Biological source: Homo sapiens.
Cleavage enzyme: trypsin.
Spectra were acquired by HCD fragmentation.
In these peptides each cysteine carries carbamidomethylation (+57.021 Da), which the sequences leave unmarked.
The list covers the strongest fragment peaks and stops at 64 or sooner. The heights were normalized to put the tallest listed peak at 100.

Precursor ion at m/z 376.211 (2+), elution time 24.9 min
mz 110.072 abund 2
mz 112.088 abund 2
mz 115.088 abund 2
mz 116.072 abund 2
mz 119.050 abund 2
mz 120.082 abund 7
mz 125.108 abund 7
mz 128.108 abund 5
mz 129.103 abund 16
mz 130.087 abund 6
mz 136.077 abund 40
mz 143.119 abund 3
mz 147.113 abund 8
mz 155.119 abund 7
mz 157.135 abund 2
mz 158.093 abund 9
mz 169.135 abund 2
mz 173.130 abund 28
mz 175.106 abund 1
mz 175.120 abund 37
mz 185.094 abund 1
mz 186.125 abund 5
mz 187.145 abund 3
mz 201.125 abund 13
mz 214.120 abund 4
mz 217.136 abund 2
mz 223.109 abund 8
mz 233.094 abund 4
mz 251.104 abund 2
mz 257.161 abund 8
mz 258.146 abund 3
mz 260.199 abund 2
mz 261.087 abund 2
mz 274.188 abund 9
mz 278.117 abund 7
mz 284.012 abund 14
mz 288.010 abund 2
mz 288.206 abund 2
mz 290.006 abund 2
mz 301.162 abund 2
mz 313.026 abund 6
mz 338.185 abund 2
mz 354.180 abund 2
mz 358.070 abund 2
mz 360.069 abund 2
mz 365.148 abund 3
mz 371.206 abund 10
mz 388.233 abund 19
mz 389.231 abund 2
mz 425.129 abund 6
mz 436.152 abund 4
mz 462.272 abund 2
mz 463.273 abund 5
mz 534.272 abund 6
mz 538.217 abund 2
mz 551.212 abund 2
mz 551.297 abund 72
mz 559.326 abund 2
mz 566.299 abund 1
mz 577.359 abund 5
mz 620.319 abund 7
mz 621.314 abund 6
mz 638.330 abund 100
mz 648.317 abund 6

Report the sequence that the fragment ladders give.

Since the precursor at m/z 376.211 has charge 2+, its neutral mass is 750.407 Da.

y series from the C-terminal end, starting value H2O + H+ (19.018):
y1 175.120: +156.102 = R
y2 274.188: +99.068 = V
y3 388.233: +114.045 = N
y4 551.297: +163.064 = Y
y5 638.330: +87.033 = S
The gap from the last y ion to the whole peptide (MH+) is 113.08, which corresponds to L/I

Result: LSYNVR, 750.402 Da (calculated). The ladders do not distinguish L from I.

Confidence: 0.99
Annotation: 112.09 [immonium R-NH3]; 136.08 [immonium Y]; 158.09 [y1-NH3+]; 173.13 [a2+]; 175.12 [y1+]; 186.13 [NV-CO internal]; 201.13 [b2+]; 214.12 [NV internal]; 223.11 [SY-CO internal]; 233.09 [SY-H2O internal]; 251.10 [SY internal]; 257.16 [y2-NH3+]; 274.19 [y2+]; 278.12 [YN internal]; 365.15 [SYN internal]; 371.21 [y3-NH3+]; 388.23 [y3+]; 534.27 [y4-NH3+]; 551.30 [y4+]; 620.32 [y5-H2O+]; 638.33 [y5+]